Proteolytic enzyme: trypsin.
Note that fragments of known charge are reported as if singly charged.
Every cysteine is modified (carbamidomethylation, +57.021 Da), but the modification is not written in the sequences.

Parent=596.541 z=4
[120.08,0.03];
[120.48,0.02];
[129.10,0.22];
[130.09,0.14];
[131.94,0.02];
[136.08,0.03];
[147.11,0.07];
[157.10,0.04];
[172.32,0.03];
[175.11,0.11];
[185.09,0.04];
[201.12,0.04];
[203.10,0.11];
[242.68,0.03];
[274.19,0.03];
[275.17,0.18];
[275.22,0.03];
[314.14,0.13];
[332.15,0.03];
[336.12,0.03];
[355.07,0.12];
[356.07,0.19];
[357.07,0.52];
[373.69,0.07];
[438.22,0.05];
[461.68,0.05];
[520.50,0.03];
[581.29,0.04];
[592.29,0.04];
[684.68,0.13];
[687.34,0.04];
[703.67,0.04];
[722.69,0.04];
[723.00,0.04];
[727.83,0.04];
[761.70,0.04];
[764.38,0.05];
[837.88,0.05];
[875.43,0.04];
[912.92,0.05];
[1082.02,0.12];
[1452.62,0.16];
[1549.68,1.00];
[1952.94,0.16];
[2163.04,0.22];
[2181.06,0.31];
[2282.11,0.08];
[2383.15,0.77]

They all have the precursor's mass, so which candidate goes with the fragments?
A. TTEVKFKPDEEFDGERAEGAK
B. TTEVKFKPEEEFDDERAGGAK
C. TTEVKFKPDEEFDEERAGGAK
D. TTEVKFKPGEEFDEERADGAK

Answer: D
The b and y ion matches total 12 for A, 12 for B, 12 for C and 15 for D.

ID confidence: 99%
Identified fragments: 120.08 (imm. F), 129.10 (y_1-H2O), 130.09 (y_1-NH3), 147.11 (y_1), 175.11 (a_2), 185.09 (b_2-H2O), 201.12 (y_2-NH3), 203.10 (b_2), 275.17 (y_3), 314.14 (b_3-H2O), 332.15 (b_3), 373.69 (y_7(2+)), 438.22 (y_8(2+)), 592.29 (p-NH3(4+)), 684.68 (y_18(3+)), 703.67 (b_18(3+)), 875.43 (y_8), 912.92 (y_16(2+)), 1082.02 (y_19-H2O(2+)), 1452.62 (y_13), 1549.68 (y_14), 1952.94 (y_17), 2163.04 (y_19-H2O), 2181.06 (y_19), 2282.11 (y_20), 2383.15 (p)